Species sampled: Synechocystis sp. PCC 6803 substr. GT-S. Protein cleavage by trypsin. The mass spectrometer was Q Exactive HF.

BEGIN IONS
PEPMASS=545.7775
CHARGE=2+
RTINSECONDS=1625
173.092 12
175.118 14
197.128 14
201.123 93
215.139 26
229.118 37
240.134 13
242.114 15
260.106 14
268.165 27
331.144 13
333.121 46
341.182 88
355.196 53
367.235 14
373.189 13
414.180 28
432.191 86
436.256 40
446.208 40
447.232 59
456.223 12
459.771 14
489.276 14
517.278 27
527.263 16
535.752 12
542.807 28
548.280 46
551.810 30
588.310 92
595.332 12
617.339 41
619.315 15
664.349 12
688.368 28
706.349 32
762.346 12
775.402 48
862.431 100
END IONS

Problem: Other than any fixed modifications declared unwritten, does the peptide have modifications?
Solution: Nope.

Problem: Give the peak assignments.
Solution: y1 = 175.118, y4 = 489.276, y5 = 617.339, y6 = 688.368, y7 = 775.402, y8 = 862.431, b2 = 229.118, a2 = 201.123

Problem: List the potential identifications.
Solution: DLSSAQSLNR
Assignment confidence: confident, 99%
Also possible: n/a

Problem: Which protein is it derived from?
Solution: Glucose-6-phosphate 1-dehydrogenase (zwf, P73411), residues 172 to 181.

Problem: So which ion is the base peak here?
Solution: The identity of the m/z 862.431 peak is y8: the last 8 residues (SSAQSLNR), charge 1+.

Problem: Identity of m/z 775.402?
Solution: For m/z 775.402, the assignment is y7: the last 7 residues (SAQSLNR), charge 1+.

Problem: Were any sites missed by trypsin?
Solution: Missed sites: 0.